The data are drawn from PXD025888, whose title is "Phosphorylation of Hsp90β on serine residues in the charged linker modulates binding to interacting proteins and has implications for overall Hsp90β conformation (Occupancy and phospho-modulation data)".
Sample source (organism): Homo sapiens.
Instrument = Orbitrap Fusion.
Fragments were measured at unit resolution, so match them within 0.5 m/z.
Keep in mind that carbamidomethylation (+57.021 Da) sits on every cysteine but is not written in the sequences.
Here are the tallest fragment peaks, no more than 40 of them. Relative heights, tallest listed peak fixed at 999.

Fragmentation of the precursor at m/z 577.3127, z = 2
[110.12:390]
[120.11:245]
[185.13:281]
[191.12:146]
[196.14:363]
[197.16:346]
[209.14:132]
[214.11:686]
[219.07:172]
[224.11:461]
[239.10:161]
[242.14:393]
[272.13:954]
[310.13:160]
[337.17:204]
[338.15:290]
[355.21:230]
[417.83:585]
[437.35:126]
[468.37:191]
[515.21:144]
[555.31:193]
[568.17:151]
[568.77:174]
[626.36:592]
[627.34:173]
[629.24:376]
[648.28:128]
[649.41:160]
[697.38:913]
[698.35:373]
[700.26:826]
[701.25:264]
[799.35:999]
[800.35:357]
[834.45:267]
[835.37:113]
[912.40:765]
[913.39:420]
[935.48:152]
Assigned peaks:
- y1, 185.13
- y2, 272.13
- y5, 515.21
- y6, 629.24
- y7, 700.26
- y8, 799.35
- y9, 912.40
- b2, 242.14
- b3, 355.21
- b2-H2O, 224.11
- b3-H2O, 337.17
- b3-NH3, 338.15
- b4-NH3, 437.35
- a2, 214.11
- parent-H2O++, 568.17
- y7 13C, 701.25
- y8 13C, 800.35
- y9 13C, 913.39
Possible sequences:
  QLIVANAGDSR(+10)	99%
Chemical formula: C41[13C]6H82N12[15N]4O17; Error: -1.6 ppm; Share of listed intensity explained: 56%; Bond coverage: 7 of 10; Protein: Protein phosphatase 1G (PPM1G, O15355); Protein positions: 340-350; Taxon: Homo sapiens